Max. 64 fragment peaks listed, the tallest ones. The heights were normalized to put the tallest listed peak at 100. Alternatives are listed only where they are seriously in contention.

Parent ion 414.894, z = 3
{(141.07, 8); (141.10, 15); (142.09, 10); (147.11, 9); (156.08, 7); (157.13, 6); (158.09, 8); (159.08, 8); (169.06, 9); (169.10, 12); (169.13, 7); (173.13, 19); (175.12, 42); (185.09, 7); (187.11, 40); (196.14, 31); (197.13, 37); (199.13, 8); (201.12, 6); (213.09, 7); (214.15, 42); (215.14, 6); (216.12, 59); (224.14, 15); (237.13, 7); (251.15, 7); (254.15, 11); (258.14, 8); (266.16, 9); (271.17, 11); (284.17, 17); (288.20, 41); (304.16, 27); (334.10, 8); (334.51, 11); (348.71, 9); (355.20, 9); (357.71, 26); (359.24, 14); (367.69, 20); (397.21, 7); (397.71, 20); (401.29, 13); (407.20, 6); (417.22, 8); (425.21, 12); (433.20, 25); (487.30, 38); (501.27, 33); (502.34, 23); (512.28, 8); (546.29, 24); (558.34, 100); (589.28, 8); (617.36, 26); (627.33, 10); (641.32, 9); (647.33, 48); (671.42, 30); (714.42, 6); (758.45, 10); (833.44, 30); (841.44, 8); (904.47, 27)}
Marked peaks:
  175.12 y1 +R
  304.16 y2 +E
  433.20 y3 +E
  546.29 y4 +L
  647.33 y5 +T
  833.44 y6 +K(+58.01)
  417.22 y6 2+
  904.47 y7 +A
  501.27 y8 2+ +P
  334.51 y8 3+
  158.09 y1-NH3
  224.14 b2-H2O
  214.15 a2
  355.20 int. PAK(+58.01)
Putative IDs: {"QIPAK(+58.01)TLEER": "moderate"}
Observed mass: 1241.660 Da

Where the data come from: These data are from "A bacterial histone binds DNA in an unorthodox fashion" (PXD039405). The proteins were cleaved with trypsin. MS/MS fragmentation: HCD.